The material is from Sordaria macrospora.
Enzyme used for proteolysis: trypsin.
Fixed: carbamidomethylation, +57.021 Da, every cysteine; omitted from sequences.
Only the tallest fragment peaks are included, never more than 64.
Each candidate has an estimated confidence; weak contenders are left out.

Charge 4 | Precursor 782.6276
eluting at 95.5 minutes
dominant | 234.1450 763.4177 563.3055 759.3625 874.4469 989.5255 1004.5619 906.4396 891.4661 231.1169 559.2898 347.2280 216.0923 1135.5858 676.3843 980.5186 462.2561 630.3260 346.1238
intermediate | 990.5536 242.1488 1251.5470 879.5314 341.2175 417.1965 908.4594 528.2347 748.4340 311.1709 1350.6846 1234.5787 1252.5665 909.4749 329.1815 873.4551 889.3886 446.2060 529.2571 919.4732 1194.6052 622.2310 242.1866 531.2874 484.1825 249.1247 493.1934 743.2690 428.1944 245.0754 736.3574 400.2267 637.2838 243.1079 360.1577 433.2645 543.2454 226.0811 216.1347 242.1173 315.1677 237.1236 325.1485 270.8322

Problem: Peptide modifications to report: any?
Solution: No, there is none to report.

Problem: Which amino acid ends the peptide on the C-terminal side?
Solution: Serine, S.

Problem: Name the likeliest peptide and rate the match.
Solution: MVSQLAEFTEDLGNQNSQMLQSITDIKS (0.99)

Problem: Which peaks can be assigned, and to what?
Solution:
234.1450,y2
347.2280,y3
462.2561,y4
563.3055,y5
676.3843,y6
763.4177,y7
891.4661,y8
1004.5619,y9
1135.5858,y10
1350.6846,y12
231.1169,b2
446.2060,b4
559.2898,b5
630.3260,b6
759.3625,b7
906.4396,b8
1251.5470,b11
216.1347,y2-H2O
873.4551,y8-H2O
874.4469,y8-NH3
428.1944,b4-H2O
242.1488,internal-QL
242.1866,internal-IK
243.1079,internal-NQ
245.0754,internal-ED
249.1247,internal-FT
311.1709,internal-SQL-H2O
315.1677,internal-VSQ
329.1815,internal-SQL
346.1238,internal-TED
417.1965,internal-SITD
493.1934,internal-FTED

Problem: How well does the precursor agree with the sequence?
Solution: Computed m/z 782.6285, giving -1.2 ppm error.

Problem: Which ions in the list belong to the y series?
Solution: y2, y3, y4, y5, y6, y7, y8, y9, y10 and y12.